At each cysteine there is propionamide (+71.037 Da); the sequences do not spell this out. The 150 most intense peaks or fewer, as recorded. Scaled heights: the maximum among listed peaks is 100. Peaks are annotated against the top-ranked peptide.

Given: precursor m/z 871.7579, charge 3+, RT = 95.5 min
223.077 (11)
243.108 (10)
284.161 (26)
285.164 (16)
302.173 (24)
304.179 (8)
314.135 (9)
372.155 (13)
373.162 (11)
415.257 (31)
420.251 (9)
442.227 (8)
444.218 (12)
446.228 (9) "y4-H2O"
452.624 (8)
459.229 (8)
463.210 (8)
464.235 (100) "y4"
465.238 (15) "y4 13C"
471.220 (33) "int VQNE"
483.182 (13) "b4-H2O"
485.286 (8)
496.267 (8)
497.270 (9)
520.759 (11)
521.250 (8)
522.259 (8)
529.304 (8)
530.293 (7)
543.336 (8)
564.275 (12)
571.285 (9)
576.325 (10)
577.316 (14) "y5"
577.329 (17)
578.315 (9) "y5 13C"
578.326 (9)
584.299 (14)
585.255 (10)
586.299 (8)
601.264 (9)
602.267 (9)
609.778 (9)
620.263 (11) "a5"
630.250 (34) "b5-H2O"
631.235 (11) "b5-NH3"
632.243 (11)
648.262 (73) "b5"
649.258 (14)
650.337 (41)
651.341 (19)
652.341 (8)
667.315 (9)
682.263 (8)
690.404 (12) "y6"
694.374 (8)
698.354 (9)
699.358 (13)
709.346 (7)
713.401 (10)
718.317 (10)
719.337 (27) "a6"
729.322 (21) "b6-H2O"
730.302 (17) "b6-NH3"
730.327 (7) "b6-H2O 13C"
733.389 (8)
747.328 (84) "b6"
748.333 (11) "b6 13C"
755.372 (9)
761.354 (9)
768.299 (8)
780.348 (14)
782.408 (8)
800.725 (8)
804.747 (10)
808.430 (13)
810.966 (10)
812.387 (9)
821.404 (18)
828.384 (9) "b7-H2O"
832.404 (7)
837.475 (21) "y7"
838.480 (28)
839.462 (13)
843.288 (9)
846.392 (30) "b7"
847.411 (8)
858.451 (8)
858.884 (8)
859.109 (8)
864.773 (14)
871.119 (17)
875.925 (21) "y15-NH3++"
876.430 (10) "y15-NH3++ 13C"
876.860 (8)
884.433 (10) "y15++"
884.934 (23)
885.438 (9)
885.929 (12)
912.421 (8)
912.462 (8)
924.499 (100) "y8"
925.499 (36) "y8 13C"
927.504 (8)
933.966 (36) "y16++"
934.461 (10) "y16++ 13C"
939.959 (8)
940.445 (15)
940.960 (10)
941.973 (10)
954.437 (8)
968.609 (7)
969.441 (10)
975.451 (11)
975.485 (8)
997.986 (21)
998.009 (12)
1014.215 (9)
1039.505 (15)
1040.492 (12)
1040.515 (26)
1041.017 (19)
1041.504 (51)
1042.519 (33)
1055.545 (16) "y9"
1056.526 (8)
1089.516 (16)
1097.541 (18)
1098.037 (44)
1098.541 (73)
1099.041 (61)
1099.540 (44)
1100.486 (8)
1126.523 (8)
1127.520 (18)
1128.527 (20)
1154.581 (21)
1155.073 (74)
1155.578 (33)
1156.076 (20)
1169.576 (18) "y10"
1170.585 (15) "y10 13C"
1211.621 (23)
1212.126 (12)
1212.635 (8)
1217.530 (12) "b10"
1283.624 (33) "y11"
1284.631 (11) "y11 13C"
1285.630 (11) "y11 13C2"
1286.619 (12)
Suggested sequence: EEQNFVVQNEINNMSFLITDTK
ID confidence: 99%
Mods: none | Elemental formula: C113H177N29O40S | Monoisotopic mass: 2612.2428 Da | Mass error: +3.5 ppm | Explained intensity: 35% | Backbone bonds with an ion: 12 of 21 | Taxon: Homo sapiens | Neutral mass: 2612.252 Da | Stretches of unproven order: E1-F5, Q8-E10, T19-K22

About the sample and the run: Sample organism: Homo sapiens. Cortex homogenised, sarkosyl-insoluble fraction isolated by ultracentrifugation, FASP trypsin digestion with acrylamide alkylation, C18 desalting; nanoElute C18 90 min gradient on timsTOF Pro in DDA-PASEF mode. Sample conditions: material: cerebral cortex; clinical group: chronic traumatic encephalopathy; extract: sarkosyl-insoluble fraction. Protease for the digest: trypsin. Acquisition instrument: timsTOF Pro.